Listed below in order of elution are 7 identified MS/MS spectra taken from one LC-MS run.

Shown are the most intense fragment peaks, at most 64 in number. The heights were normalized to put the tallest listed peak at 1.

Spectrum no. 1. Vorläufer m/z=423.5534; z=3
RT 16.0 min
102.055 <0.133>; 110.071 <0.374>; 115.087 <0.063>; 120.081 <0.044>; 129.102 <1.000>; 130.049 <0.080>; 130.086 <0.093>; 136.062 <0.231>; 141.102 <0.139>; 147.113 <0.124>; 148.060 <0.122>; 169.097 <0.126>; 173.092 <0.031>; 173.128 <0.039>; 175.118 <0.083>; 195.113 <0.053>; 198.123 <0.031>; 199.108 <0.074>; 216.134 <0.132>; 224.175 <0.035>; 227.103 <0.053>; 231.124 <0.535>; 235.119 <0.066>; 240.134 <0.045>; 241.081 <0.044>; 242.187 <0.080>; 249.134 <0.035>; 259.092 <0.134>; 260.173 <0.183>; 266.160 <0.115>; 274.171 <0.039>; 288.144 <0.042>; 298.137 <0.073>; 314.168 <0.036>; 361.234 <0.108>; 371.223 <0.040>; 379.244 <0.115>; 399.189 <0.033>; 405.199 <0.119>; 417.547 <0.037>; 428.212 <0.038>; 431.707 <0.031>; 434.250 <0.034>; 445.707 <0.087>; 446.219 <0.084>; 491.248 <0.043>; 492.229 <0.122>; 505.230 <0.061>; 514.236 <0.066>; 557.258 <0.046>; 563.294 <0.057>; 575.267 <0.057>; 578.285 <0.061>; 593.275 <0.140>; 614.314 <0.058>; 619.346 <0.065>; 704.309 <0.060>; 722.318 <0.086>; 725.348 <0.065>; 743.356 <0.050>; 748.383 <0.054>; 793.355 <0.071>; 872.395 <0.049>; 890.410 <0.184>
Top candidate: LKHPAETSKEE 99%
Mass error: -1.9 ppm
Precursor neutral mass: 1267.638 Da
Ion assignments: 102.055 is imm E | 110.071 is imm H | 130.049 is y1-H2O | 148.060 is y1 | 224.175 is b2-H2O | 242.187 is b2 | 259.092 is y2-H2O | 274.171 is b5++ | 298.137 is internal PAE | 361.234 is b3-H2O | 379.244 is b3 | 399.189 is internal PAET | 405.199 is y3 | 417.547 is p-H2O+++ | 434.250 is internal KHPA | 445.707 is y8++ | 492.229 is y4 | 505.230 is y9-H2O++ | 514.236 is y9++ | 575.267 is y5-H2O | 578.285 is y10++ | 593.275 is y5 | 614.314 is internal PAETSK | 704.309 is y6-H2O | 722.318 is y6 | 793.355 is y7 | 872.395 is y8-H2O | 890.410 is y8

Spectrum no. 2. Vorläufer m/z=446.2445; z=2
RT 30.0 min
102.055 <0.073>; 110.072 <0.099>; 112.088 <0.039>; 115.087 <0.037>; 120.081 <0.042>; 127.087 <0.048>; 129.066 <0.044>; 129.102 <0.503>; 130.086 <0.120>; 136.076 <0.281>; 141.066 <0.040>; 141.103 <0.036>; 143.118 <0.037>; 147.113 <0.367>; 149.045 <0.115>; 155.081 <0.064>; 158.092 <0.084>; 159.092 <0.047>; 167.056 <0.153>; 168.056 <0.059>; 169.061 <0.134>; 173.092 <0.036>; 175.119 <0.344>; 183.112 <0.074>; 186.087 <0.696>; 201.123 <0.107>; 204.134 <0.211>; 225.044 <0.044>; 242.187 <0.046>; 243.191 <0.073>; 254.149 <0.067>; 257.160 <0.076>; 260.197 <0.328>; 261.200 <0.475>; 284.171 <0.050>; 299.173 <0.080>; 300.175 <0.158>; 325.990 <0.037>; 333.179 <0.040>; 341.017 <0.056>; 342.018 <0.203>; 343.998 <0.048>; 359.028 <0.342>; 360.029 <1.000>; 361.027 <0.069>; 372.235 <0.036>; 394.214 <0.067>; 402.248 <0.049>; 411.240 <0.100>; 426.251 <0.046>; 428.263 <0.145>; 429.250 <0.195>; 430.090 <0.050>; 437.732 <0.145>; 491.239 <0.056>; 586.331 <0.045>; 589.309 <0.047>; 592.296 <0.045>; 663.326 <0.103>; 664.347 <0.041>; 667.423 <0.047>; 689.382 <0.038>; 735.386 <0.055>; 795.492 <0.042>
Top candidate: RAASLSMR 90%
Mass error: -1.3 ppm
Precursor neutral mass: 890.474 Da
Ion assignments: 112.088 is imm R-NH3 | 158.092 is y1-NH3 | 175.119 is y1 | 437.732 is p-NH3++ | 586.331 is b6 | 664.347 is y6 | 735.386 is y7

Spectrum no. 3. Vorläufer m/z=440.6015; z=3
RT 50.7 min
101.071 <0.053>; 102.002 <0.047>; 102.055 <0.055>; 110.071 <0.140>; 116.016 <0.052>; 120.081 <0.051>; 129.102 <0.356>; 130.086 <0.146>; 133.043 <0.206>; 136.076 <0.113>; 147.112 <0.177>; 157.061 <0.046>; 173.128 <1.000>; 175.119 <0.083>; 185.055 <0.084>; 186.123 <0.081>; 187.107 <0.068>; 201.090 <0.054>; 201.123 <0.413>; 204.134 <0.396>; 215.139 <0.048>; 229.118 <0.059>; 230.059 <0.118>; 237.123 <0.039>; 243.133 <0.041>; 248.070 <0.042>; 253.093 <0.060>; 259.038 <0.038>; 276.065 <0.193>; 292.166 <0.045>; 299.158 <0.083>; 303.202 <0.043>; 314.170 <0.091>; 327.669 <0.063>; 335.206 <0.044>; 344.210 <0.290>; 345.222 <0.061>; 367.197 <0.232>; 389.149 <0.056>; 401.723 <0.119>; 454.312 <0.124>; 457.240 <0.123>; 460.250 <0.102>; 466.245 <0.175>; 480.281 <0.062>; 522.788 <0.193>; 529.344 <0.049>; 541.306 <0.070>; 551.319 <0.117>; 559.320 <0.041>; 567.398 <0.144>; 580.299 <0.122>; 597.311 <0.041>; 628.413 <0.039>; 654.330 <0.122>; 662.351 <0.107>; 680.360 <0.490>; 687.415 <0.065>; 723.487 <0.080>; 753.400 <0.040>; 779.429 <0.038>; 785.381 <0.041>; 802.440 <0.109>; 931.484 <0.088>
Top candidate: RVVVLVGHDAVR 90%
Mass error: -0.5 ppm
Precursor neutral mass: 1318.783 Da
Ion assignments: 110.071 is imm H | 120.081 is b2-NH3++ | 175.119 is y1 | 299.158 is y5++ | 327.669 is y6++ | 345.222 is y3 | 454.312 is b4 | 460.250 is y4 | 567.398 is b5 | 597.311 is y5 | 654.330 is y6 | 723.487 is b7 | 753.400 is y7
Further peaks fit a co-eluting peptide: C[Carbamidomethyl]DLEDERVVGK/3 at m/z 440.55, with 147.112 is y1 | 204.134 is y2 | 276.065 is b2 | 303.202 is y3 | 389.149 is b3 | 687.415 is y6 | 802.440 is y7 | 931.484 is y8

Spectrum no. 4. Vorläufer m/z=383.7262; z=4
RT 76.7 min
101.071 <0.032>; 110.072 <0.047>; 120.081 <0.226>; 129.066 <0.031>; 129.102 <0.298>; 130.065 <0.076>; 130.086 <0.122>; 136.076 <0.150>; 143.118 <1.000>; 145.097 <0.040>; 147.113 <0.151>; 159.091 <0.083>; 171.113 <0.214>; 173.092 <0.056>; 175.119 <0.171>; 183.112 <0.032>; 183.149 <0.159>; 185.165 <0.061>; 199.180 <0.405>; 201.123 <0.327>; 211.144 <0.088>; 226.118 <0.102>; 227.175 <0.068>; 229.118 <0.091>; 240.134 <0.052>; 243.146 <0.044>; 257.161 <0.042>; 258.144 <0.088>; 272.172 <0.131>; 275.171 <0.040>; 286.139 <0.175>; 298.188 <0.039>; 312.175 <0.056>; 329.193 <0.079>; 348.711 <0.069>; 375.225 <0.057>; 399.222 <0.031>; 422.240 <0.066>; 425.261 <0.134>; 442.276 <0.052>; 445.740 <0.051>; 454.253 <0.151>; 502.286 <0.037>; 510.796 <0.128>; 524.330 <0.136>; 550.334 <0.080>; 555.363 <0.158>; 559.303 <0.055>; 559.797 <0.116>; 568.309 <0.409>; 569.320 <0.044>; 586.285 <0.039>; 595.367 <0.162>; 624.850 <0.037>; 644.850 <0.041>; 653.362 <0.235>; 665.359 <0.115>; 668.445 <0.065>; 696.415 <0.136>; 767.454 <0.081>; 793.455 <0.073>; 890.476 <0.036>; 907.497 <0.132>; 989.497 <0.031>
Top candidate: IIGIDINKDKFQK 99%
Mass error: -0.8 ppm
Precursor neutral mass: 1530.876 Da
Ion assignments: 101.071 is imm Q | 120.081 is imm F | 129.102 is y1-H2O | 130.086 is y1-NH3 | 147.113 is y1 | 199.180 is a2 | 227.175 is b2 | 257.161 is y2-H2O | 258.144 is y2-NH3 | 275.171 is y2 | 399.222 is internal IGID | 422.240 is y3 | 425.261 is b8-H2O++ | 445.740 is y7-NH3++ | 454.253 is y7++ | 502.286 is y8-NH3++ | 510.796 is y8++ | 550.334 is y4 | 559.303 is y9-H2O++ | 559.797 is y9-NH3++ | 568.309 is y9++ | 624.850 is y10++ | 644.850 is y11-NH3++ | 653.362 is y11++ | 665.359 is y5 | 793.455 is y6 | 890.476 is y7-NH3 | 907.497 is y7
Further peaks fit a co-eluting peptide: DGLVATAVLHR/3 at m/z 384.56, with 175.119 is y1 | 286.139 is b3 | 312.175 is y2 | 524.330 is y4 | 595.367 is y5 | 696.415 is y6 | 767.454 is y7

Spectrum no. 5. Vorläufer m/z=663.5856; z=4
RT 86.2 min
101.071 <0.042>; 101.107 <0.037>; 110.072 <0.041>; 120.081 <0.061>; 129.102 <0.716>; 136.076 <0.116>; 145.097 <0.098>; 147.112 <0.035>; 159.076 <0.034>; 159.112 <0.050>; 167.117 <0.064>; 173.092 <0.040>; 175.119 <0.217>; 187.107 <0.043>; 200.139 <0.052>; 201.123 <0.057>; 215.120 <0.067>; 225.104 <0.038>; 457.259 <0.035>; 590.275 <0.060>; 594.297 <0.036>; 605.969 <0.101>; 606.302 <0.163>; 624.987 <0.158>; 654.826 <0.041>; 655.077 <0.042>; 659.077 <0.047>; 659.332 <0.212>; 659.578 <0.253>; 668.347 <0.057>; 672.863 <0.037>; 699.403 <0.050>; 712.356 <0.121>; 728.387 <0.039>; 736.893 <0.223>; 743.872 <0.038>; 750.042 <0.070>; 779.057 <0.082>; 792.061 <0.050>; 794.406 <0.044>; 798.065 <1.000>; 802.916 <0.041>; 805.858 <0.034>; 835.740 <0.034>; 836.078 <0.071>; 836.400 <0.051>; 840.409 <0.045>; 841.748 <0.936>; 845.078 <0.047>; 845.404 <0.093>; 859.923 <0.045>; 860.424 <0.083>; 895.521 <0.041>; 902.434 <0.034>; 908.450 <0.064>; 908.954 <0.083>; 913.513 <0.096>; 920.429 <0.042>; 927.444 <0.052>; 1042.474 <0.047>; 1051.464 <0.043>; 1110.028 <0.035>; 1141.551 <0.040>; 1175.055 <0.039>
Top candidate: KMGSIFDREDQTSSRPGSLAALER 90%
Mass error: -0.0 ppm
Precursor neutral mass: 2650.313 Da
Ion assignments: 101.071 is imm Q | 101.107 is a1 | 120.081 is imm F | 175.119 is y1 | 201.123 is internal SI | 457.259 is y9++ | 590.275 is b10++ | 624.987 is y17+++ | 659.077 is p-H2O++++ | 659.332 is p-NH3++++ | 659.578 is p-NH3++++ 13C | 672.863 is y13++ | 712.356 is y19+++ | 728.387 is y14-NH3++ | 736.893 is y14++ | 750.042 is y20+++ | 779.057 is y21+++ | 794.406 is y15++ | 798.065 is y22+++ | 841.748 is y23+++ | 913.513 is y9

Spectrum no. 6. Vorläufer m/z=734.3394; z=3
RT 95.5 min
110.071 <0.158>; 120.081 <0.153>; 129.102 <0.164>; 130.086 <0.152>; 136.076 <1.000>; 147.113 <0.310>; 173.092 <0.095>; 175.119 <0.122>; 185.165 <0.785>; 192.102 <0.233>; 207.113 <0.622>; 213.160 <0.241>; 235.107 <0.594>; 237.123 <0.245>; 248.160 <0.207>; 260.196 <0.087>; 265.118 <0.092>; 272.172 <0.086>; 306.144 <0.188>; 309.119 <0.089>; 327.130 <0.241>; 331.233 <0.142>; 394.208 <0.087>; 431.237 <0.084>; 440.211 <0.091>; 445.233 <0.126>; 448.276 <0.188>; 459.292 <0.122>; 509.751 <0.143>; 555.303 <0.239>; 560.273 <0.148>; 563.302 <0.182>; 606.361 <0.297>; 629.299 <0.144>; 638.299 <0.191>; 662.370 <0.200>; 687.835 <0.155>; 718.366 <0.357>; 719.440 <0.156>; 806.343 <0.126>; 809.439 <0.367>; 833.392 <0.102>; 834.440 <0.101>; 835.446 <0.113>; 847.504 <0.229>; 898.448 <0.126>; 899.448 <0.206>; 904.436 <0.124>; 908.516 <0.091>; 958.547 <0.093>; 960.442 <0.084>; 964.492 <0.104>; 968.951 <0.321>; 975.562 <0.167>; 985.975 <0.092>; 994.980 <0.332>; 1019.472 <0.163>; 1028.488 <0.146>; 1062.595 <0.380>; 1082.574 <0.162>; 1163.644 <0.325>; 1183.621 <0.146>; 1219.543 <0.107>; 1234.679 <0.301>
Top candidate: YTSAFRVENNDADYPWPR 90%
Mass error: -0.5 ppm
Precursor neutral mass: 2199.996 Da
Ion assignments: 120.081 is imm F | 136.076 is imm Y | 175.119 is y1 | 237.123 is a2 | 265.118 is b2 | 272.172 is y2 | 555.303 is y4 | 718.366 is y5 | 833.392 is y6 | 904.436 is y7 | 960.442 is y16-NH3++ | 968.951 is y16++
Further peaks fit a co-eluting peptide: AYATSQQIFQAIK/2 at m/z 734.89, with 147.113 is y1 | 235.107 is b2 | 260.196 is y2 | 306.144 is b3 | 331.233 is y3 | 459.292 is y4 | 606.361 is y5 | 719.440 is y6 | 847.504 is y7 | 975.562 is y8 | 1062.595 is y9 | 1163.644 is y10 | 1234.679 is y11

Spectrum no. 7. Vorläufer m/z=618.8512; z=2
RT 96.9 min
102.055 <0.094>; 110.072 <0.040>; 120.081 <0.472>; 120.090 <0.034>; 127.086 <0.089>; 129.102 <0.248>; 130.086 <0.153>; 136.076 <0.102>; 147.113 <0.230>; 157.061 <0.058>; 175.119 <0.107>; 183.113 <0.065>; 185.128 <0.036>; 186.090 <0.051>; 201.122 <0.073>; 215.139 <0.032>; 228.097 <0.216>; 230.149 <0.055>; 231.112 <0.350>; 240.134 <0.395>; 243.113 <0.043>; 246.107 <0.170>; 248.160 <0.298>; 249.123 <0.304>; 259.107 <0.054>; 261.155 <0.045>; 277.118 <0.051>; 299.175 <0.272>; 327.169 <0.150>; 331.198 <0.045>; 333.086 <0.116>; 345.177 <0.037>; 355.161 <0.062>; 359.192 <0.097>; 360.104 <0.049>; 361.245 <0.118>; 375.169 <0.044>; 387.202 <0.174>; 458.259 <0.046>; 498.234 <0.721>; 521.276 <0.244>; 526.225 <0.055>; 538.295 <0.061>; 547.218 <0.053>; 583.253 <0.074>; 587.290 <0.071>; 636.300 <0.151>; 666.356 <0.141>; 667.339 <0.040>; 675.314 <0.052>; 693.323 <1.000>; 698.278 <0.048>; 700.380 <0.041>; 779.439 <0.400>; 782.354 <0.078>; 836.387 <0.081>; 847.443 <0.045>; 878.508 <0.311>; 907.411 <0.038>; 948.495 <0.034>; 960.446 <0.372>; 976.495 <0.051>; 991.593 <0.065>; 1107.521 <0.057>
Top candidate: SSALVIQSYIR 99%
Mass error: +0.4 ppm
Precursor neutral mass: 1235.688 Da
Ion assignments: 136.076 is imm Y | 157.061 is b2-H2O | 175.119 is y1 | 228.097 is b3-H2O | 246.107 is b3 | 331.198 is a4 | 359.192 is b4 | 458.259 is b5 | 521.276 is y4-NH3 | 538.295 is y4 | 666.356 is y5 | 779.439 is y6 | 878.508 is y7 | 991.593 is y8

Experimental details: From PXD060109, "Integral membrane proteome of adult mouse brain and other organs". The biological material was derived from Mus musculus. The proteins had been digested by trypsin.